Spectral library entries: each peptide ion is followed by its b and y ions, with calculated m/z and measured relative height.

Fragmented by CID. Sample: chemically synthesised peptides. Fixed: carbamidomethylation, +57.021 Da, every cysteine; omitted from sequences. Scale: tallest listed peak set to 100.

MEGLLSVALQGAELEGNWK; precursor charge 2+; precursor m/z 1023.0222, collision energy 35
1003.484,100.0 [y9] 1315.664,98.2 [y12] 1244.627,54.1 [y11] 1131.543,44.9 [y10] 1501.765,38.3 [y14] 875.426,24.1 [y7] 746.383,22.3 [y6] 504.257,21.1 [y4] 1414.733,19.1 [y13] 946.463,16.2 [y8]
633.299,15.4 [y5] 1541.788,11.4 [b15] 1299.661,10.8 [b13] 1042.560,10.4 [b10] 1614.849,9.3 [y15] 730.380,7.4 [b7] 914.502,7.4 [b9] 801.417,6.9 [b8] 1412.745,6.7 [b14] 1099.582,6.0 [b11]
1712.852,5.9 [b17] 1170.619,4.9 [b12] 318.112,4.3 [b3] 1898.932,3.8 [b18] 544.280,3.7 [b5] 431.196,3.4 [b4] 1598.809,3.3 [b16] 631.312,2.9 [b6] 447.235,2.6 [y3] 333.192,2.6 [y2]
892.981,2.2 [y17^2] 807.928,2.2 [y15^2] 864.470,1.8 [y16^2] 502.246,1.8 [y9^2] 957.502,1.1 [y18^2] 658.336,0.8 [y12^2] 751.386,0.6 [y14^2] 1784.954,0.5 [y17] 1727.933,0.3 [y16] 566.275,0.2 [y10^2]

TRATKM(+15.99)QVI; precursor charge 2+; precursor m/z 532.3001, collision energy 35
466.753,100.0 [b8^2] 430.241,21.3 [b4] 558.336,17.7 [b5] 705.371,10.3 [b6] 417.219,9.9 [b7^2] 258.156,7.9 [b2] 353.189,7.4 [b6^2] 506.264,6.6 [y4] 806.444,4.3 [y7] 329.193,4.0 [b3]
833.430,3.4 [b7] 403.726,2.3 [y7^2] 231.170,2.1 [y2] 368.207,1.8 [y6^2] 359.229,1.7 [y3] 634.359,1.7 [y5] 735.407,1.0 [y6] 279.672,0.8 [b5^2] 932.498,0.2 [b8] 317.683,0.1 [y5^2]

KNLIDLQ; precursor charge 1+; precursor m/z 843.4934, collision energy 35
697.424,100.0 [b6] 584.340,60.4 [b5] 469.313,22.4 [b4] 715.398,9.4 [y6] 356.229,6.2 [b3] 601.356,4.5 [y5] 488.271,2.7 [y4] 375.187,1.6 [y3] 243.145,1.5 [b2] 260.160,1.0 [y2]

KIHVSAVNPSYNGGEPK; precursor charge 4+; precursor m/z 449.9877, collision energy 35
517.293,100.0 [b10^2] 345.198,83.8 [b10^3] 437.567,75.7 [b12^3] 601.294,72.1 [y6] 425.251,71.0 [b8^2] 764.357,56.0 [y7] 382.682,47.7 [y7^2] 598.825,43.8 [b11^2] 487.251,40.8 [y5] 426.198,26.0 [y8^2]
430.230,23.1 [y4] 301.151,21.5 [y6^2] 518.595,20.4 [b15^3] 473.777,19.5 [b9^2] 244.129,18.3 [y5^2] 244.166,18.3 [y2] 474.725,17.9 [y9^2] 519.255,15.1 [y15^3] 556.950,10.5 [y16^3] 565.346,10.4 [b5]
456.574,10.3 [b13^3] 283.176,9.7 [b5^2] 283.836,9.7 [b8^3] 616.799,8.7 [y12^2] 655.846,8.5 [b12^2] 399.552,8.4 [b11^3] 373.208,7.8 [y3] 368.229,7.7 [b7^2] 379.245,7.0 [b3] 475.581,6.2 [b14^3]
478.314,5.6 [b4] 242.186,4.9 [b2] 316.187,4.6 [b9^3] 147.113,4.6 [y1] 318.695,3.5 [b6^2] 239.660,3.1 [b4^2] 187.108,2.8 [y3^2] 636.383,2.5 [b6] 712.868,2.5 [b14^2] 684.357,2.2 [b13^2]
735.451,1.9 [b7] 777.389,1.8 [b15^2] 849.494,1.4 [b8] 189.120,1.0 [b5^3] 851.389,0.9 [y8] 778.379,0.4 [y15^2] 190.126,0.4 [b3^2] 1033.579,0.3 [b10] 160.109,0.1 [b4^3] 1196.642,0.1 [b11]

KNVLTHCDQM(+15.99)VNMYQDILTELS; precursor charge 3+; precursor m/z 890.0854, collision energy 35
1225.561,100.0 [b20^2] 1110.516,45.5 [b18^2] 1053.974,31.3 [b17^2] 853.435,23.7 [b7] 1161.040,23.6 [b19^2] 875.889,16.7 [b14^2] 997.432,14.2 [b16^2] 939.918,11.3 [b15^2] 728.837,8.6 [b12^2] 1081.541,8.4 [y9]
548.764,6.8 [b9^2] 1270.577,6.8 [y21^2] 1342.624,6.0 [b11] 562.308,5.7 [y5] 790.419,5.6 [y7] 693.404,4.8 [b6] 1107.479,4.7 [y18^2] 484.735,4.2 [b8^2] 1213.555,4.2 [y20^2] 449.224,3.8 [y4]
622.282,3.3 [b10^2] 918.478,3.3 [y8] 968.462,3.2 [b8] 556.345,3.2 [b5] 342.214,3.1 [b3] 1096.520,3.0 [b9] 1212.582,3.0 [y10] 675.392,2.9 [y6] 455.298,1.8 [b4] 1243.556,1.7 [b10]
1572.728,1.6 [y13] 1326.625,1.6 [y11] 427.221,1.5 [b7^2] 347.206,1.1 [b6^2] 348.177,0.7 [y3] 278.676,0.5 [b5^2] 1700.787,0.5 [y14] 1425.693,0.5 [y12] 1456.667,0.3 [b12]

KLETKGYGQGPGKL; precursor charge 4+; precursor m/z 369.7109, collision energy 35
354.857,100.0 [b10^3] 414.271,81.5 [y4] 335.850,80.2 [b9^3] 207.639,69.5 [y4^2] 471.293,57.3 [y5] 503.272,39.9 [b9^2] 236.150,37.9 [y5^2] 236.642,37.9 [b4^2] 531.783,36.5 [b10^2] 317.218,30.7 [y3]
439.243,26.6 [b8^2] 448.914,21.1 [b13^3] 472.277,20.2 [b4] 410.732,7.3 [b7^2] 186.118,4.9 [b3^2] 449.914,4.0 [y13^3] 242.186,3.4 [b2] 608.820,3.1 [b12^2] 132.102,2.5 [y1] 406.216,2.4 [b12^3]
600.372,2.2 [b5] 260.197,2.0 [y2] 293.164,2.0 [b8^3] 438.732,1.5 [y9^2] 335.522,1.4 [y10^3] 387.208,1.3 [b11^3] 412.219,1.2 [y12^3] 300.179,1.2 [y6^2] 371.229,1.0 [b3] 328.690,1.0 [y7^2]
329.200,1.0 [b6^2] 657.393,0.7 [b6] 580.309,0.6 [b11^2] 410.222,0.5 [y8^2] 553.304,0.5 [y11^2] 274.157,0.5 [b7^3] 599.351,0.2 [y6] 877.478,0.2 [b8] 674.367,0.2 [y13^2] 219.803,0.1 [b6^3]
159.113,0.1 [y3^2] 820.456,0.1 [b7] 656.373,0.1 [y7] 819.436,0.1 [y8]

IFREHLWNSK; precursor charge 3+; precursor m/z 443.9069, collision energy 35
534.267,100.0 [y4] 342.185,93.9 [b5^2] 608.815,91.7 [y9^2] 535.281,89.7 [y8^2] 683.362,74.0 [b5] 647.351,50.7 [y5] 592.304,22.8 [b9^2] 548.788,20.2 [b8^2] 348.188,18.4 [y3] 796.446,12.1 [b6]
491.767,11.2 [b7^2] 234.145,7.7 [y2] 417.261,7.6 [b3] 546.303,6.4 [b4] 392.709,5.4 [y6^2] 147.113,4.0 [y1] 261.160,2.5 [b2] 982.526,2.1 [b7] 273.655,1.2 [b4^2] 267.637,1.1 [y4^2]
784.410,1.0 [y6] 457.230,0.9 [y7^2] 913.453,0.6 [y7] 209.134,0.6 [b3^2] 174.598,0.3 [y3^2] 1096.569,0.1 [b8] 1069.554,0.1 [y8]